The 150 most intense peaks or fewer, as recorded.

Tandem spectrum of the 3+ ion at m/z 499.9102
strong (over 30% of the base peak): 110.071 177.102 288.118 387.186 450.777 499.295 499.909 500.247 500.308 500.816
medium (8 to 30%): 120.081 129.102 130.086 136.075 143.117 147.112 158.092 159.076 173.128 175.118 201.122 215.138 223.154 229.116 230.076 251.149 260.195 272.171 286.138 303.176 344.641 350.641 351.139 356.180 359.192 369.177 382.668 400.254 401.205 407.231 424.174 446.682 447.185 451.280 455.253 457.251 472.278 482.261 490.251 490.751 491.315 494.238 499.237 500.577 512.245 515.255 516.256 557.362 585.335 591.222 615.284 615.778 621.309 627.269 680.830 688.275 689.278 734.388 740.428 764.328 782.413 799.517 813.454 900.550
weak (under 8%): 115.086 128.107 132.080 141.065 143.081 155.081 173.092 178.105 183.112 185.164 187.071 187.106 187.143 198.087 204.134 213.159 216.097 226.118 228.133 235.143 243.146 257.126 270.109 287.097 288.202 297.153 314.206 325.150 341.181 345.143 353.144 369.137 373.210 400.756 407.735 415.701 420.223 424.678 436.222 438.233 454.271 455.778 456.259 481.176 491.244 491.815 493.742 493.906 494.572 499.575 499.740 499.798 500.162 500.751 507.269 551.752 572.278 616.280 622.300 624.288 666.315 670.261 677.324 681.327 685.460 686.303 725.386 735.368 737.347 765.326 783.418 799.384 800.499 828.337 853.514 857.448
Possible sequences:
  HLQQNIHDYSSR - near certain
Modifications: none
Formula: C63H96N22O21
Calculated monoisotopic mass: 1496.7120 Da
Bonds covered: 8 of 11
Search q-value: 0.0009
Precursor neutral mass: 1496.709 Da
Residues the ladder does not order: Y9-S11
Peak annotations: 110.071 -> immonium H, 136.075 -> immonium Y, 158.092 -> y(1)-NH3, 175.118 -> y(1), 223.154 -> a(2), 251.149 -> b(2), 382.668 -> y(6)++, 493.742 -> b(8)++, 493.906 -> prec-H2O+++, 494.238 -> prec-NH3+++, 494.572 -> prec-NH3+++ isotope, 499.909 -> prec+++, 500.247 -> prec+++ isotope, 500.577 -> prec+++ 2nd isotope, 507.269 -> b(4), 512.245 -> y(4), 551.752 -> y(9)-NH3++, 615.284 -> y(10)-H2O++, 615.778 -> y(10)-NH3++, 616.280 -> y(10)-NH3++ isotope, 621.309 -> b(5), 624.288 -> y(10)++, 627.269 -> y(5), 680.830 -> y(11)++, 681.327 -> y(11)++ isotope, 734.388 -> b(6), 764.328 -> y(6), 765.326 -> y(6) isotope

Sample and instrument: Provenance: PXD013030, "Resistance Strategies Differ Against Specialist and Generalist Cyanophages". Sample details: organism: Synechococcus; treatment: cyanophage infection. Proteolysis was carried out with trypsin. Fragmentation was carried out by HCD, with Q Exactive as the instrument.